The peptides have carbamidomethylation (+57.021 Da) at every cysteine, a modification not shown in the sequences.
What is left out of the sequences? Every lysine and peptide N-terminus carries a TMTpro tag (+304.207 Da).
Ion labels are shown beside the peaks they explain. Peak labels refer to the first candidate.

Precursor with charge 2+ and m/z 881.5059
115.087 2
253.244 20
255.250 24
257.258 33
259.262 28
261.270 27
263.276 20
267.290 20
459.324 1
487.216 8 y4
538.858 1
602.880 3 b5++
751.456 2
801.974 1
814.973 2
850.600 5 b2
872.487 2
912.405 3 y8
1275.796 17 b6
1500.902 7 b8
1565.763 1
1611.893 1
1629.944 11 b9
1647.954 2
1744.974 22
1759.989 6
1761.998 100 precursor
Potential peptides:
* LKPQEAPQEN 99%
Modifications: only the fixed ones | Chemical formula: C65[13C]14H130N16[15N]4O24 | Calculated monoisotopic mass: 1760.9918 Da | Share of listed intensity explained: 42% | Taxon: Cricetulus griseus | Precursor neutral mass: 1760.997 Da | Cleavage: one end was not made by the enzyme | Residues whose order the peaks leave open: L1-K2, P3-E5, P7-Q8

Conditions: Species: Cricetulus griseus. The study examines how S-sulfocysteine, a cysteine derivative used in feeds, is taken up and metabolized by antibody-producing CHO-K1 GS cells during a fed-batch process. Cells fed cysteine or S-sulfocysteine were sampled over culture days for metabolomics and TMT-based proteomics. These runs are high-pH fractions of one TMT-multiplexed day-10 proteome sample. Experimental condition: run type: fraction series; strain: CHO-K1 GS; material: cells; extract: tryptic peptides, high pH reversed-phase fraction; fraction: fraction 2. The peptides come from proteins digested with trypsin. Analysis was carried out on timsTOF Pro.